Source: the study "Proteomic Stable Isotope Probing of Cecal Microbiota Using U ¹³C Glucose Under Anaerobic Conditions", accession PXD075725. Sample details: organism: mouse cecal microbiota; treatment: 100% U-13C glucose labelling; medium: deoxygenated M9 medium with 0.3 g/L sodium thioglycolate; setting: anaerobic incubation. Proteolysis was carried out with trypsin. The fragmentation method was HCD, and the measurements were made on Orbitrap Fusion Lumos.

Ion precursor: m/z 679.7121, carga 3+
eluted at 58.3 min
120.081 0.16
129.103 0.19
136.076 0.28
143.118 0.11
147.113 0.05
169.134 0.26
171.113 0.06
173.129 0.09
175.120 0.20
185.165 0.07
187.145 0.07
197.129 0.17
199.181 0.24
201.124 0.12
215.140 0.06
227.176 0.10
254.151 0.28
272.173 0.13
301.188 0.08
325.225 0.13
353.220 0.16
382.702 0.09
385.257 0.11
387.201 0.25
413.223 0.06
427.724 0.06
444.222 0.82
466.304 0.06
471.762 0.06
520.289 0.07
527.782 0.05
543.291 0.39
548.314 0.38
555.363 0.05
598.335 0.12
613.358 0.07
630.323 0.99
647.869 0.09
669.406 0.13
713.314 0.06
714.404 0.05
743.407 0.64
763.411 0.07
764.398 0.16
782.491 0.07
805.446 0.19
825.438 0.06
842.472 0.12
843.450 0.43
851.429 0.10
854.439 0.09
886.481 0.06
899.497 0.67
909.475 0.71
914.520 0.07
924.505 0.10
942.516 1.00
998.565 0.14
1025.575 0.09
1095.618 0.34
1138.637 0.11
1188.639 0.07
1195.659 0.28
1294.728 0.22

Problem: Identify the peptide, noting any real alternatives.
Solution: KIEELTEVPVGVISVGPDR
Confidence: near certain

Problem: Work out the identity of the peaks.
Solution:
| m/z | ion |
|---|---|
| 942.516 | b8 |
| 630.323 | y6 |
| 444.222 | y4 |
| 899.497 | y9 |
| 743.407 | y7 |
| 843.450 | b7 |
| 543.291 | y5 |
| 548.314 | y11^2 |
| 1095.618 | y11 |
| 254.151 | int(PVG) |
| 1195.659 | b11 |
| 169.134 | int(VP-28) |
| 387.201 | y3 |
| 1294.728 | b12 |
| 175.120 | y1 |
| 197.129 | int(VP) |
| 353.220 | b3-18 |
| 998.565 | y10 |
| 201.124 | int(IS) |
| 842.472 | y8 |
| 598.335 | b11^2 |
| 1138.637 | b10 |
| 924.505 | b8-18 |
| 647.869 | b12^2 |
| 173.129 | int(IS-28) |
| 613.358 | b5 |
| 520.289 | b9^2 |
| 914.520 | a8 |
| 187.145 | int(LT-28) |
| 466.304 | int(PVGVI) |
| 215.140 | int(LT) |
| 825.438 | b7-18 |
| 413.223 | b7-18^2 |
| 471.762 | b8^2 |
| 714.404 | b6 |